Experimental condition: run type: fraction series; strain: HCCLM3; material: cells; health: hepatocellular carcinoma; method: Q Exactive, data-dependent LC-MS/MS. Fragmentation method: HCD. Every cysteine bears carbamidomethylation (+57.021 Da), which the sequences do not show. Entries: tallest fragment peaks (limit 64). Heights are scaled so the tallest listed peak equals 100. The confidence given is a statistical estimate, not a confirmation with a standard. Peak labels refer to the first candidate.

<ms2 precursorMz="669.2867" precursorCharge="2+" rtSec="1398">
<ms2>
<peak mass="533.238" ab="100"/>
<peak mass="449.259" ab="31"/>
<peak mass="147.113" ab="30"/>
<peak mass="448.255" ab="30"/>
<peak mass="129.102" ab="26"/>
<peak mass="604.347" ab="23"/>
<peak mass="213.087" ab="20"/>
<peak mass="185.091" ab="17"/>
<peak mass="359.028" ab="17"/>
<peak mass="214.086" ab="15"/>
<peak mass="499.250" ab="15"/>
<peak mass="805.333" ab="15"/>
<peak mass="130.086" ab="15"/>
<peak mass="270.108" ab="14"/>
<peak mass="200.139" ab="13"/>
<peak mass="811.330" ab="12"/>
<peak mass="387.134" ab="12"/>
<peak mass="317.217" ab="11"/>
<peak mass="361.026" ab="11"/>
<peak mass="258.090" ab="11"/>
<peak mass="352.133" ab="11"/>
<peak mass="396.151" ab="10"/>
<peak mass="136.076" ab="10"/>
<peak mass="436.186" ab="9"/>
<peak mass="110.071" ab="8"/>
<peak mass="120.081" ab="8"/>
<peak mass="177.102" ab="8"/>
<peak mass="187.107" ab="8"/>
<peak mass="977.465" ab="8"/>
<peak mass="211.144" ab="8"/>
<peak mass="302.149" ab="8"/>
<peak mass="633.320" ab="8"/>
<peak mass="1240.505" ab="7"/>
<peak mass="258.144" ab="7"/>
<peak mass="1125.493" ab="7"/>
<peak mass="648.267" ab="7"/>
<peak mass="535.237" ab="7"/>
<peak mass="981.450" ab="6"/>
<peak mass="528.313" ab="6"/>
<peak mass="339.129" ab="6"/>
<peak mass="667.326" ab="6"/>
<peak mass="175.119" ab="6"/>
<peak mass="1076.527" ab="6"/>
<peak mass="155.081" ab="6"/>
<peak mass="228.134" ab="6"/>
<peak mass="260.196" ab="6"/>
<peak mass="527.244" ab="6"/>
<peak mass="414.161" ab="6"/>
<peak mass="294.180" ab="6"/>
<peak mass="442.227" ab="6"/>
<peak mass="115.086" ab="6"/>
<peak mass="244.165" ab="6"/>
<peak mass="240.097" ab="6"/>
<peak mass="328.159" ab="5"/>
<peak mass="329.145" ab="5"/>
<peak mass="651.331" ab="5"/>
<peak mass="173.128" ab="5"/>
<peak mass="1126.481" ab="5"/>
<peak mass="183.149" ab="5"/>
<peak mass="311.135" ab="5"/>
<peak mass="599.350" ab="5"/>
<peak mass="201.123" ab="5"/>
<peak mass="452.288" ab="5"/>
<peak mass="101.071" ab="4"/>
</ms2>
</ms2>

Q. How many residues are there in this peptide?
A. 12 amino acid residues.

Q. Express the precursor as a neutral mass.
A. It is 1336.559 Da, since (m/z − 1.00728) × 2 gives that value.

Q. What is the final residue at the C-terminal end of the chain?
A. That is lysine (K).

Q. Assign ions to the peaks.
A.
m/z 129.10: y1-H2O
m/z 130.09: y1-NH3
m/z 136.08: Y immonium
m/z 147.11: y1
m/z 185.09: a2
m/z 213.09: b2
m/z 258.09: int(PC)
m/z 258.14: y2-H2O
m/z 270.11: b3
m/z 339.13: b4-H2O
m/z 387.13: int(PCE)
m/z 396.15: b5-H2O
m/z 414.16: b5
m/z 436.19: y3
m/z 499.25: a6
m/z 527.24: b6
m/z 533.24: y4
m/z 648.27: y5
m/z 805.33: b8
m/z 811.33: y6
m/z 1125.49: y10
m/z 1240.51: y11

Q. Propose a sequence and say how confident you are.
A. PDGSGIYDPCEK [99%]

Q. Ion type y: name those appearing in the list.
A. y1, y3, y4, y5, y6, y10 and y11.

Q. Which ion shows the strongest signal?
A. m/z 533.238: y4, the last 4 residues (PCEK), charge 1+.